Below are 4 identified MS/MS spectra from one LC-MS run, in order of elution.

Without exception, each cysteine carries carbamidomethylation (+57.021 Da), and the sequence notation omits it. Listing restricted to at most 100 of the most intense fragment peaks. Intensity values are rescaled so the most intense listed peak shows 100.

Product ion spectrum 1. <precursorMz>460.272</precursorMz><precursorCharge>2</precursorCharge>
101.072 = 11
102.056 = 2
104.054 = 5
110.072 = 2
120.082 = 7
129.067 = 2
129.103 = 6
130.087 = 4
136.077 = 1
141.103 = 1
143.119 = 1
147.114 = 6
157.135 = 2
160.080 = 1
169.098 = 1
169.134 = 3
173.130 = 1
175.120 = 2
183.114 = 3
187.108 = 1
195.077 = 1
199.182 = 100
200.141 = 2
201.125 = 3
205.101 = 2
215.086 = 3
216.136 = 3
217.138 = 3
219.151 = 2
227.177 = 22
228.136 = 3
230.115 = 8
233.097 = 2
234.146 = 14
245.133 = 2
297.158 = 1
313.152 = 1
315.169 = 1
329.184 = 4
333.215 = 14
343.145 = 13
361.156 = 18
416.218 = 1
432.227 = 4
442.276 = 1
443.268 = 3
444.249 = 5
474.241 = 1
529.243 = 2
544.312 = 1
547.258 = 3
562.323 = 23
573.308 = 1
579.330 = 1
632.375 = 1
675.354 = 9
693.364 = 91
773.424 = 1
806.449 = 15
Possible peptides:
- LIMTQVSK (very high)
Formula: C40H74N10O12S
Backbone bonds with an ion: 6 of 7
Neutral mass: 918.529 Da
Peak assignments:
* 101.072 = Imm-Q
* 104.054 = Imm-M
* 129.103 = y1-H2O
* 130.087 = y1-NH3
* 147.114 = y1
* 169.098 = internal VS-H2O
* 187.108 = internal VS
* 199.182 = a2
* 200.141 = internal QV-CO
* 205.101 = internal MT-CO
* 215.086 = internal MT-H2O
* 216.136 = y2-H2O
* 217.138 = internal IM-CO
* 227.177 = b2
* 228.136 = internal QV
* 230.115 = internal TQ
* 233.097 = internal MT
* 234.146 = y2
* 245.133 = internal IM
* 297.158 = internal QVS-H2O
* 315.169 = internal QVS
* 329.184 = internal TQV
* 333.215 = y3
* 343.145 = internal MTQ-H2O
* 361.156 = internal MTQ
* 416.218 = internal TQVS
* 443.268 = y4-H2O
* 444.249 = y4-NH3
* 474.241 = internal IMTQ
* 544.312 = y5-H2O
* 562.323 = y5
* 675.354 = y6-H2O
* 693.364 = y6
* 773.424 = b7
* 806.449 = y7

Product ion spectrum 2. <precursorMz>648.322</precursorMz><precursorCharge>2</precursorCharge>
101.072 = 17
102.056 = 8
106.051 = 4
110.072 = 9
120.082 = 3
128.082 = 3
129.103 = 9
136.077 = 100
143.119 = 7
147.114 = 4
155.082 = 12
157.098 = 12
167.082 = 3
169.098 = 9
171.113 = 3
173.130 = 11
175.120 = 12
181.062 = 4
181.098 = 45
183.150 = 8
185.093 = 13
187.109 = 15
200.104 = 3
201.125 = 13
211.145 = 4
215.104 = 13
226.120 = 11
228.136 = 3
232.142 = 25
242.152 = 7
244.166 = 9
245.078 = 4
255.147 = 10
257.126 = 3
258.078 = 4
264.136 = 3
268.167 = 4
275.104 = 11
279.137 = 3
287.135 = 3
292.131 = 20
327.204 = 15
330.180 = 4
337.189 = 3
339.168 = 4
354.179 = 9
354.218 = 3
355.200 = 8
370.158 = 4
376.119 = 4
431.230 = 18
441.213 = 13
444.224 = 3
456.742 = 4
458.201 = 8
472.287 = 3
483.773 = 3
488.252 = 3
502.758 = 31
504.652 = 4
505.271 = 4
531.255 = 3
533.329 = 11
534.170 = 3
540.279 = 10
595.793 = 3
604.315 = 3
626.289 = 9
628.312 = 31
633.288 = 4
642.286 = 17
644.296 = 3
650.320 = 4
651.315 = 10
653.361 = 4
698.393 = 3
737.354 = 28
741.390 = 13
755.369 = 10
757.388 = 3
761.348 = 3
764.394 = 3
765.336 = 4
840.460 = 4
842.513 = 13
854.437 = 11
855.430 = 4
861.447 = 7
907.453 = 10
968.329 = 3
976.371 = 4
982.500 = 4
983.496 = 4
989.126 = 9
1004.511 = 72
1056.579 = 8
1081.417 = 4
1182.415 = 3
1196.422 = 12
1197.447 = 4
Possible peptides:
- YQPGLSYDQPK (very high)
Formula: C59H86N14O19
Backbone bonds with an ion: 6 of 10
Neutral mass: 1294.629 Da
Peak assignments:
* 101.072 = Imm-Q
* 129.103 = y1-H2O
* 136.077 = Imm-Y
* 147.114 = y1
* 244.166 = y2
* 264.136 = a2
* 268.167 = internal PGL
* 275.104 = b2-NH3
* 292.131 = b2
* 354.218 = y3-H2O
* 355.200 = y3-NH3
* 502.758 = y9²⁺
* 628.312 = b6-H2O
* 633.288 = y5-NH3
* 650.320 = y5
* 737.354 = y6
* 907.453 = y8
* 1004.511 = y9

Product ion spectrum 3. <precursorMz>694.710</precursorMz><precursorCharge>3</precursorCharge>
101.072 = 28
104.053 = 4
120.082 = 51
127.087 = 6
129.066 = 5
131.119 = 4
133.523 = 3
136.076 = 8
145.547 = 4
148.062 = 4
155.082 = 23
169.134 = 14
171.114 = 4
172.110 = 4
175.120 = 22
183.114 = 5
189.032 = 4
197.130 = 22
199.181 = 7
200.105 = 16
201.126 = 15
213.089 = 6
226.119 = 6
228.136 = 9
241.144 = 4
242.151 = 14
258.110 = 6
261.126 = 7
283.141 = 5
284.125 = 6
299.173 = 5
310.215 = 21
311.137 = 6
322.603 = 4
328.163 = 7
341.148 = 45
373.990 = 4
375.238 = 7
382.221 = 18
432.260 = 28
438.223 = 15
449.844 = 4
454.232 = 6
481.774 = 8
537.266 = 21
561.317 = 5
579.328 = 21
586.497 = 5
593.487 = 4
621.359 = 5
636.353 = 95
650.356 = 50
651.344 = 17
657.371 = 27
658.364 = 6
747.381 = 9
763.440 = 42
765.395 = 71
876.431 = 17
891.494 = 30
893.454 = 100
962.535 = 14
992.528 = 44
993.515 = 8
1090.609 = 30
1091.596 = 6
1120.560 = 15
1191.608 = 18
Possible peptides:
- GPADPVLLQAQVQEGFGSLR (very high)
Formula: C92H148N26O29
Backbone bonds with an ion: 16 of 19
Neutral mass: 2081.108 Da
Peak assignments:
* 101.072 = Imm-Q
* 120.082 = Imm-F
* 127.087 = a2
* 155.082 = b2
* 169.134 = internal PV-CO
* 172.110 = internal QA-CO
* 175.120 = y1
* 183.114 = internal SL-H2O
* 197.130 = internal PV
* 200.105 = internal QA
* 201.126 = internal SL
* 213.089 = internal DP
* 226.119 = b3
* 228.136 = internal QV
* 242.151 = internal LQ
* 258.110 = internal QE
* 284.125 = internal PAD
* 299.173 = internal AQV
* 310.215 = internal PVL
* 328.163 = internal QAQ
* 341.148 = b4
* 375.238 = y3
* 432.260 = y4
* 438.223 = y8-H2O²⁺
* 537.266 = b6
* 561.317 = y5-H2O
* 579.328 = y5
* 636.353 = y6
* 650.356 = b7
* 651.344 = y12-H2O²⁺
* 747.381 = y7-H2O
* 763.440 = b8
* 765.395 = y7
* 876.431 = y8-NH3
* 891.494 = b9
* 893.454 = y8
* 962.535 = b10
* 992.528 = y9
* 1090.609 = b11
* 1191.608 = y11

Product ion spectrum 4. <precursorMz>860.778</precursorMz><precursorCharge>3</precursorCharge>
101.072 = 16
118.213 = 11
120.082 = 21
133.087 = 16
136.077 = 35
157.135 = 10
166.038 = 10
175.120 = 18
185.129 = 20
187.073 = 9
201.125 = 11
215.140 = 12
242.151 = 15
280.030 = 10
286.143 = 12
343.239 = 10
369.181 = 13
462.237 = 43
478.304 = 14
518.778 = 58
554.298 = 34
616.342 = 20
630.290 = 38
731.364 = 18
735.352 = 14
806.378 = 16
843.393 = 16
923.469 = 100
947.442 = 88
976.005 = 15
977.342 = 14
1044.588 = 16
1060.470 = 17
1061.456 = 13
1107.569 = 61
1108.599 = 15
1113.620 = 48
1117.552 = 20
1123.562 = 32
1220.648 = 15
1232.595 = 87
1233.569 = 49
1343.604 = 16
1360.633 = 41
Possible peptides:
- SPSWTAPPVIALQN(+0.98)GLSEDEALQR (high)
Formula: C113H178N30O39
Backbone bonds with an ion: 10 of 23
Neutral mass: 2579.312 Da
Peak assignments:
* 101.072 = Imm-Q
* 157.135 = internal IA-CO
* 175.120 = y1
* 185.129 = internal IA
* 201.125 = internal LS
* 242.151 = internal LQ
* 478.304 = internal PPVIA
* 616.342 = y5
* 630.290 = b6
* 731.364 = y6
* 806.378 = b8-H2O
* 843.393 = y7-NH3
* 923.469 = b9
* 947.442 = y8
* 976.005 = y18²⁺
* 1107.569 = b11
* 1117.552 = y10
* 1220.648 = b12
* 1232.595 = y11
* 1343.604 = y12-NH3
* 1360.633 = y12

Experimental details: Origin (species): Homo sapiens. Conditions of this sample: method: Q Exactive, LC-MS/MS. For digestion, trypsin was used. MS2 fragmentation method: HCD.